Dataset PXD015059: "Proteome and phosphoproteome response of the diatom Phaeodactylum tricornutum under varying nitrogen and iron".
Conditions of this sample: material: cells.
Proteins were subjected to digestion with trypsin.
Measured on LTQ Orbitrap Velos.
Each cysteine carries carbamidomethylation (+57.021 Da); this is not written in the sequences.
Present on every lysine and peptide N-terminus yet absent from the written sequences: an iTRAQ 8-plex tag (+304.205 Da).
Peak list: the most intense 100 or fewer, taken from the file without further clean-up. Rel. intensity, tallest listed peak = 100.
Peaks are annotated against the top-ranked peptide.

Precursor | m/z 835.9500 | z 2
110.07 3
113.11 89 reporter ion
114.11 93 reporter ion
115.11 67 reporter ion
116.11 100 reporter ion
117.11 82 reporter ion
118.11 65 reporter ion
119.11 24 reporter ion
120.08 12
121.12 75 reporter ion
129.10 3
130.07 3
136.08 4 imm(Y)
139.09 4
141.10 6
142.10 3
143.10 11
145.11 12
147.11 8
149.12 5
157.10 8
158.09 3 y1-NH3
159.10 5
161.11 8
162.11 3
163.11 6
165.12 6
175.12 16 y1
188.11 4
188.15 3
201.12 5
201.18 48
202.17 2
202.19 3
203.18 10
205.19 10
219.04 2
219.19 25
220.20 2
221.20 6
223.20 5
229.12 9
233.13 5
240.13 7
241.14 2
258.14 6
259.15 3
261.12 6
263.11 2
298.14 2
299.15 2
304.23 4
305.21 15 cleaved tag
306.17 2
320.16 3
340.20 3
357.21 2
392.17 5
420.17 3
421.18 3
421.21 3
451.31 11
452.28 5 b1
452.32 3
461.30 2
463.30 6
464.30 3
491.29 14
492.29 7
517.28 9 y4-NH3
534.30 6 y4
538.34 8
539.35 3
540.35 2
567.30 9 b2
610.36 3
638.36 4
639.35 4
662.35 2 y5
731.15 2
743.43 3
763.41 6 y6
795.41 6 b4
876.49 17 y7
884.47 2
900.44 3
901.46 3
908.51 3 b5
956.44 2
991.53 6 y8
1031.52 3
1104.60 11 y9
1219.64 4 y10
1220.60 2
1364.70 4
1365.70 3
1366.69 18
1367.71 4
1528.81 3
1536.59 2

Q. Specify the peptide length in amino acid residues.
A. Length: 11 residues.

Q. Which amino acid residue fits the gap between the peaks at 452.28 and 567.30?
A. The gap comes to 115.02. The residue that fits is aspartate (D), residue mass 115.03.

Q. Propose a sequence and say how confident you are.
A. FDIDLTQPYVR
Posterior probability: 0.99
Other candidates: -

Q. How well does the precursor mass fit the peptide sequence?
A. A theoretical m/z of 835.9564 puts the error at -7.6 ppm.

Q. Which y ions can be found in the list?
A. y1, y4, y5, y6, y7, y8, y9 and y10.

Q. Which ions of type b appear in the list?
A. b1, b2, b4 and b5.

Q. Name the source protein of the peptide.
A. GH16 domain-containing protein (PTTT1_LOCUS25386, A0A8J9S637), residues 104 to 114.